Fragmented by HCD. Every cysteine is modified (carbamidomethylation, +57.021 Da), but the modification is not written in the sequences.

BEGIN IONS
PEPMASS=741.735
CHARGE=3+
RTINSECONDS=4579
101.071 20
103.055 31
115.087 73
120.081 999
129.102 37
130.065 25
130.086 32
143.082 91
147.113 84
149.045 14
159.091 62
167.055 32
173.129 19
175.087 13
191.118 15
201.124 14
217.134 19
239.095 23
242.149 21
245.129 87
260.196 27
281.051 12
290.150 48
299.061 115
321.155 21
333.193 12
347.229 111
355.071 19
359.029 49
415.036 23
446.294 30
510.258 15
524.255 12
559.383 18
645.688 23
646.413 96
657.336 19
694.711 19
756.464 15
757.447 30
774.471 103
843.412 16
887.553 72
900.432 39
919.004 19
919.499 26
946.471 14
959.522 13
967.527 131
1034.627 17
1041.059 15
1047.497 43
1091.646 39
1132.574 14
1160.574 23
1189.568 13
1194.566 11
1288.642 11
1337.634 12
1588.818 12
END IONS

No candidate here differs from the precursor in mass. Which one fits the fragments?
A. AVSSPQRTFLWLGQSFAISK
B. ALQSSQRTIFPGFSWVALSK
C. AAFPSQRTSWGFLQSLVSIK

Answer: C
Count of matched b and y ions: 2 for A, 2 for B and 17 for C.

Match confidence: 99%
Fragment matches: 147.113: y1, 260.196: y2, 347.229: y3, 446.294: y4, 559.383: y5, 646.413: y6, 774.471: y7, 887.553: y8, 1034.627: y9, 1091.646: y10, 919.004: y16^2+, 967.527: y17^2+, 1041.059: y18^2+, 143.082: b2, 290.150: b3, 946.471: b9, 1189.568: b11, 129.102: y1-H2O, 130.086: y1-NH3, 756.464: y7-H2O, 757.447: y7-NH3, 115.087: a2, 173.129: internal SL-CO, 201.124: internal SL, 217.134: internal FP-CO, 242.149: internal LQ, 245.129: internal FP, 101.071: imm. Q, 120.081: imm. F, 159.091: imm. W, 919.499: y16^2+ M+1